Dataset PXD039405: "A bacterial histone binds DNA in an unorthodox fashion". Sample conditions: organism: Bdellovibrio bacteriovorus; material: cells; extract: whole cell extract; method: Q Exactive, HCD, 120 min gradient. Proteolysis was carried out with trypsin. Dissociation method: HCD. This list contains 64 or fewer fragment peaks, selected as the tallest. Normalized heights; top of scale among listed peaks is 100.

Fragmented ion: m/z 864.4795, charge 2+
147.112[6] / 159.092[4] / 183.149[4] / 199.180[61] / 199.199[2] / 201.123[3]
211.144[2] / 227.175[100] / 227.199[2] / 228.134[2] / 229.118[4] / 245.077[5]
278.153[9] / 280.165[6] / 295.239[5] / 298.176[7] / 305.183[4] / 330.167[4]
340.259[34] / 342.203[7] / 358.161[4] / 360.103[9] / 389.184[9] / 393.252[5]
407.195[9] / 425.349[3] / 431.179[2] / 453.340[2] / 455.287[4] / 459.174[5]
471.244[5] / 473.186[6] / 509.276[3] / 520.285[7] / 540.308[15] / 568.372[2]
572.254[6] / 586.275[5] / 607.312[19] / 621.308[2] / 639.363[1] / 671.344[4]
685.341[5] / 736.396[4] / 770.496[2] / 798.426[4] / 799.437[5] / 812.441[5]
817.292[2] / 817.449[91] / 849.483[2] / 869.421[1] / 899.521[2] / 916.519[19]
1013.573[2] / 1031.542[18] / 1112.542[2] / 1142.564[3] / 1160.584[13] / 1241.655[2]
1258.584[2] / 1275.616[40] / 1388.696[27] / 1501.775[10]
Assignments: 147.112 y1 +K, 278.153 y2 +M, 407.195 y3 +E, 520.285 y4 +I, 607.312 y5 +S, 817.449 y7 +PL, 916.519 y8 +V, 1031.542 y9 +D, 1160.584 y10 +E, 1275.616 y11 +D, 1388.696 y12 +L, 1501.775 y13 +L, 227.175 b2 +IL, 340.259 b3 +L, 453.340 b4 +L, 568.372 b5 +D, 812.441 b7 +ED, 389.184 y3-H2O, 799.437 y7-H2O, 1142.564 y10-H2O, 1258.584 y11-NH3, 199.180 a2, 425.349 a4, 183.149 internal PL-CO, 201.123 internal LS, 211.144 internal PL, 229.118 internal LD, 245.077 internal DE, 280.165 internal PLS-H2O, 298.176 internal PLS, 330.167 internal SIE, 342.203 internal LLD, 358.161 internal LDE, 360.103 internal DED, 455.287 internal LLLD, 459.174 internal DEDV, 471.244 internal LLDE, 473.186 internal LDED, 671.344 internal PLSIEM
Best match: ILLLDEDVPLSIEMK
Confidence: 99%
Not ruled out: none
Elemental formula: C78H134N16O25S | Calculated monoisotopic mass: 1726.9427 Da | Matched intensity: 87% | Bond coverage: 12 of 14 | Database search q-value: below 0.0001 | Protein: Uncharacterized protein (Bd2223, Q6ML03) | Location: 279-293 | Species: Bdellovibrio bacteriovorus | Measured neutral mass: 1726.944 Da | Stretches of unproven order: P9-L10